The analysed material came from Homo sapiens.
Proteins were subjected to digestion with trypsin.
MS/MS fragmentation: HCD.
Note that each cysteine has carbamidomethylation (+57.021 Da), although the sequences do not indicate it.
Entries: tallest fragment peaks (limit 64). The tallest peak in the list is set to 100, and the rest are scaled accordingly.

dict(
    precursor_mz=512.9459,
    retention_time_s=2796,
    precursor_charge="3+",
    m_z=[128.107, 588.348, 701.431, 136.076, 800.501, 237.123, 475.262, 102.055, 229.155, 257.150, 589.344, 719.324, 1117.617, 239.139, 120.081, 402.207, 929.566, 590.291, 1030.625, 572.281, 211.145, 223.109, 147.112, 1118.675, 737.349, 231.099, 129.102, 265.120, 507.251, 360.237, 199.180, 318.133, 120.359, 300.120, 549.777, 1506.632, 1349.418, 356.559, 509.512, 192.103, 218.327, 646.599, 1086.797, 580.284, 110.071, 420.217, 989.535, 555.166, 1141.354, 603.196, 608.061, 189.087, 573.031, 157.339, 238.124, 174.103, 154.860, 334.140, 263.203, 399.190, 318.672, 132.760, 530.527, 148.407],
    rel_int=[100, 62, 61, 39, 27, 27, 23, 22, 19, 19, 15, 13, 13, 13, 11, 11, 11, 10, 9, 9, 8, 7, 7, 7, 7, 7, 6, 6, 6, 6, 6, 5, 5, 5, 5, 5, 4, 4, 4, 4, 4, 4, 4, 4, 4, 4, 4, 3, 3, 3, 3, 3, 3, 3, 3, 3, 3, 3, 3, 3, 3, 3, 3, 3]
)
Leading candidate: (ac)-LTYSTEVLLDRGK
Match confidence: 99%
Modifications: acetylation on the N-terminus
Molecular formula: C68H113N17O23
Theoretical neutral mass: 1535.8195 Da
Error: -2.4 ppm
Intensity explained: 72%
Bonds covered: 9 of 12
Interpreted peaks: {"a1+": 128.107, "y5+": 588.348, "y6+": 701.431, "immonium Y": 136.076, "y7+": 800.501, "internal TY-CO": 237.123, "y4+": 475.262, "immonium E": 102.055, "a2+": 229.155, "b2+": 257.150, "b6-H2O+": 719.324, "y10+": 1117.617, "b2-H2O+": 239.139, "b3-H2O+": 402.207, "b5-H2O+": 590.291, "y1+": 147.112, "b6+": 737.349, "internal TE": 231.099, "y1-H2O+": 129.102, "internal TY": 265.120, "b4+": 507.251, "y3+": 360.237, "b3+": 420.217, "internal ST": 189.087}